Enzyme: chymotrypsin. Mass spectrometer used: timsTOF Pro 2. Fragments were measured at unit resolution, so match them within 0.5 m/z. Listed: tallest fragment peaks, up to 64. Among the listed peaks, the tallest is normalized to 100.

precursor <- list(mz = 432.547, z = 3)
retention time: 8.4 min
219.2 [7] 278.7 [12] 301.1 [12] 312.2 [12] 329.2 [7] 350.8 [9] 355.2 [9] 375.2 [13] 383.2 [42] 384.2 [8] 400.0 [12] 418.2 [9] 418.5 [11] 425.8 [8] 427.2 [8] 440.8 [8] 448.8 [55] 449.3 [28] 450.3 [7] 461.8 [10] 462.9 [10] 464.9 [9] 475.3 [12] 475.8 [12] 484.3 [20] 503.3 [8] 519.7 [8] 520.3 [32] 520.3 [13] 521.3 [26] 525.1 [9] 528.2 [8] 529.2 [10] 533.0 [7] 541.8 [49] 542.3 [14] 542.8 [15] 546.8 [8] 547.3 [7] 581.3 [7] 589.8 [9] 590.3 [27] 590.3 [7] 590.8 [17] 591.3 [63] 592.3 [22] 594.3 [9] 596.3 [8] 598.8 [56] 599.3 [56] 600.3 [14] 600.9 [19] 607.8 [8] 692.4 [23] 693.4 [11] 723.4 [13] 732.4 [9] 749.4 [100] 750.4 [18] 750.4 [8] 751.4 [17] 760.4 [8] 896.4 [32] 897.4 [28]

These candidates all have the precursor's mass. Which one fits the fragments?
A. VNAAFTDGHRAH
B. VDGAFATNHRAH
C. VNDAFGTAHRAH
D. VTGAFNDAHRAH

VNDAFGTAHRAH, option C. Compare the matched b and y ions: 6 for A, 3 for B, 14 for C and 9 for D.

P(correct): 99%
Fragment ions: 749.4 is y7, 591.3 is y5, 598.8 is y11++, 448.8 is y8++, 541.8 is y10++, 383.2 is y3, 896.4 is y8, 520.3 is y4, 692.4 is y6, 592.3 is y5 13C, 484.3 is y9++, 750.4 is y7 13C, 375.2 is y7++, 301.1 is a3, 312.2 is b3-NH3, 693.4 is y6 13C, 529.2 is b5-H2O, 732.4 is y7-NH3, 384.2 is y3 13C, 503.3 is y4-NH3, 329.2 is b3, 533.0 is y10-H2O++, 547.3 is b5